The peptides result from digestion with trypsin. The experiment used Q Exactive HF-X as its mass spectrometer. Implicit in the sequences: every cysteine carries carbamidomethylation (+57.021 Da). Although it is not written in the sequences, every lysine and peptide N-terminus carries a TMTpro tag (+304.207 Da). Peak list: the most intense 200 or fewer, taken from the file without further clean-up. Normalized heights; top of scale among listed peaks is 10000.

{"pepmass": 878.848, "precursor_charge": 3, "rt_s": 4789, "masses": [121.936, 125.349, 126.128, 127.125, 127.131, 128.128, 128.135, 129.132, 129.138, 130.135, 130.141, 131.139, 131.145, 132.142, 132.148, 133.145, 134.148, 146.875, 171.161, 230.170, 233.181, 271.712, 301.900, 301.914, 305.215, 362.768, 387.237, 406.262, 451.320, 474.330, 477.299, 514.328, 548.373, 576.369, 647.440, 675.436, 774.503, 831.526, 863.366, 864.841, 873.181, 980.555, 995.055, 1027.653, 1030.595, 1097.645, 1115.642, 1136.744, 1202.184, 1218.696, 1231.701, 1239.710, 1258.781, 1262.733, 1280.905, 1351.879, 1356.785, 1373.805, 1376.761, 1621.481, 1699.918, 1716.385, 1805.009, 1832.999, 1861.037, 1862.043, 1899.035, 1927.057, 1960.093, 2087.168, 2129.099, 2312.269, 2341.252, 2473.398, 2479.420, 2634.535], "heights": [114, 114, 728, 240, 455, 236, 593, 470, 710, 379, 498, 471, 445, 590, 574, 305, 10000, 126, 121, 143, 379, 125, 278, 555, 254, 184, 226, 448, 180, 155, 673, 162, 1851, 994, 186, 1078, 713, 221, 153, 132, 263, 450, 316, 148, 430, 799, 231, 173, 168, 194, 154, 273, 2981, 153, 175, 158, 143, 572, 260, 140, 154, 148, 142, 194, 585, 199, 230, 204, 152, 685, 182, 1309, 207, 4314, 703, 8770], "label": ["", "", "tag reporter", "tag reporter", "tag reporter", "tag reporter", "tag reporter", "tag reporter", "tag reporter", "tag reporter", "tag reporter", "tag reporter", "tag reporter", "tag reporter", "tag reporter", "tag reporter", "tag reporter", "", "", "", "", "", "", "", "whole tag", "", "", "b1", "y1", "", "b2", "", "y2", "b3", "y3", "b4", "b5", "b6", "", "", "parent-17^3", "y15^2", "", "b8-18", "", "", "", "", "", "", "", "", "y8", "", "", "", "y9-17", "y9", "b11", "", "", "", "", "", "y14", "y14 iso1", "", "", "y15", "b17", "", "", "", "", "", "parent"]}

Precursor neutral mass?
2633.522 Da, where the mass equals 3 times (m/z − 1.00728).

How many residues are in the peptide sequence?
Its length is 19 residues.

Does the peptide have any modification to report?
No modifications to list.

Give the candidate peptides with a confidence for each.
TAVVVGTITDDVRVQEVPK
Probability correct: 0.99
Could also be: none